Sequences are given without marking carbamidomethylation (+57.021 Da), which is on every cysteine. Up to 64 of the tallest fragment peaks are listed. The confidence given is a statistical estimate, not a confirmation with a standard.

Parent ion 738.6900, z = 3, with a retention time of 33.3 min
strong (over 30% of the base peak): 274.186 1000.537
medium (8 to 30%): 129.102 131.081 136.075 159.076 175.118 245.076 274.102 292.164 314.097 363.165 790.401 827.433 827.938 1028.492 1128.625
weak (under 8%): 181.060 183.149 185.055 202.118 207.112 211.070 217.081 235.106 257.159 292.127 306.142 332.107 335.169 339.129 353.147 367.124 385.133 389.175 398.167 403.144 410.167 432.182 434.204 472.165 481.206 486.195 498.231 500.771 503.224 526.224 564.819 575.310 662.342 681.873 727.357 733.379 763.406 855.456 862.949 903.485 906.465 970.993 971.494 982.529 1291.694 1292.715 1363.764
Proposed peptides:
#1 SADESAGAYAYKPIGASSVDVR (99%)
Modified residues: none
Cleavages seen: 17 of 21
From protein: Inositol hexakisphosphate kinase 2 (IP6K2, Q9UHH9)
Taxon: Homo sapiens
Residues whose order the peaks leave open: S1-A2, G7-A8, S18-D20
Explained peaks: a2 at 131.08; imm(Y) at 136.08; b2 at 159.08; y1 at 175.12; internal AY-CO at 207.11; internal ES at 217.08; internal AY at 235.11; internal DE at 245.08; y2-NH3 at 257.16; b3 at 274.10; y2 at 274.19; internal GAY at 292.13; internal YK at 292.16; internal AYA at 306.14; internal DES-H2O at 314.10; internal DES at 332.11; internal AGAY at 363.17; b4-H2O at 385.13; internal YAY at 398.17; b4 at 403.14; b5-H2O at 472.17; y10^2+ at 500.77; y11^2+ at 564.82; y5 at 575.31; y6 at 662.34; y13^2+ at 681.87; y7 at 733.38; y14^2+ at 763.41; y8 at 790.40; y16^2+ at 827.43; y16^2+ M+1 at 827.94; y17^2+ at 862.95; y9 at 903.49; y18^2+ at 906.47; y19^2+ at 970.99; y10-H2O at 982.53; y10 at 1000.54; y20^2+ at 1028.49; y11 at 1128.63; y12 at 1291.69

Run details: Species sampled: Homo sapiens. Precursors were fragmented using HCD.